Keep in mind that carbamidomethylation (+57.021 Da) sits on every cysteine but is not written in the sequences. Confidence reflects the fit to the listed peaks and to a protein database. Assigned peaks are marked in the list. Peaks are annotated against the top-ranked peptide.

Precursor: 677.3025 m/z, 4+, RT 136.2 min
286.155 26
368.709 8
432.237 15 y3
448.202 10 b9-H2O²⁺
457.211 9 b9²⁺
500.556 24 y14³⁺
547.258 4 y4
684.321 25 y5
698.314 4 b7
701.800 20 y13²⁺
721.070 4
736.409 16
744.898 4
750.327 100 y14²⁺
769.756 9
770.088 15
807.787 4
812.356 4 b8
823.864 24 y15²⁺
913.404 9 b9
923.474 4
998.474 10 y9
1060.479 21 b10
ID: GSRPDANNTFFPSDSDGSAVHDWAR (confidence 0.90)
Molecular formula: C115H164N36O41
Calculated mass: 2705.1855 Da
Precursor mass error: -1.7 ppm
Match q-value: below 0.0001
Protein match: Outer-membrane porin E (oprE, Q88R99)
Position in protein: 89-113
Taxon: Pseudomonas putida

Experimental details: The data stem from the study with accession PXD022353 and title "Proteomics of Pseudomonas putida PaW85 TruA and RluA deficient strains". The origin of the sample is Pseudomonas putida KT2440. Conditions of this sample: strain: PaW85 (KT2440 isogenic); material: whole cells; genotype: truA deletion; medium: M9 glucose + casamino acids; time: mid-log phase. Digestion of the proteins employed trypsin. The peptides were measured on LTQ Orbitrap XL.